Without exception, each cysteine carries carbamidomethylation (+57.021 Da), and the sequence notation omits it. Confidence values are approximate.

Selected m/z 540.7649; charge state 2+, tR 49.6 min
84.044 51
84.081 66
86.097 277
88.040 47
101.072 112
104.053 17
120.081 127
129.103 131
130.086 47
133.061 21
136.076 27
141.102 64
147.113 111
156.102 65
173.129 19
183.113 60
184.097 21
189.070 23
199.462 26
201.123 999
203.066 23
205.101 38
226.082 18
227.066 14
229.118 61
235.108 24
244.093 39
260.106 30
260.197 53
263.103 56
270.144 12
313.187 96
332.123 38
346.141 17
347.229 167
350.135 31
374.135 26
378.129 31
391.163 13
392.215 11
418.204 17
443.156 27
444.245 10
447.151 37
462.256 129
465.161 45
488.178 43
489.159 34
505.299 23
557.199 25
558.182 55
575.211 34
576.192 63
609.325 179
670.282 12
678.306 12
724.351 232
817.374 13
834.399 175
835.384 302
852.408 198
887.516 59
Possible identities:
1) DIQDFDSLK: about even
2) DIQDFDSIK: about even
These differ only by I and L, which have the same mass.
Measured neutral mass: 1079.515 Da
Annotated peaks (best match): a2 (201.12) | y7-NH3 (835.38) | imm. L/I (86.10) | y6 (724.35) | y7 (852.41) | y5 (609.33) | y7-H2O (834.40) | y3 (347.23) | y1-H2O (129.10) | y4 (462.26) | imm. F (120.08) | imm. Q (101.07) | y1 (147.11) | imm. K-NH3 (84.08) | b2 (229.12) | DF internal (263.10) | y2 (260.20) | imm. Q-NH3 (84.04) | a1 (88.04) | y1-NH3 (130.09) | DFDS internal (465.16) | QD internal (244.09) | FDS-H2O internal (332.12) | FDS internal (350.14) | DFD internal (378.13) | DF-CO internal (235.11) | DS internal (203.07) | QDF internal (391.16) | y4-H2O (444.25)

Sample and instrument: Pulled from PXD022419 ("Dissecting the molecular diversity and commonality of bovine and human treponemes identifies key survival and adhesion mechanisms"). The sample: organism: Treponema phagedenis; material: cell pellet. Enzymatic digestion was performed using trypsin. Instrument for these spectra: Q Exactive.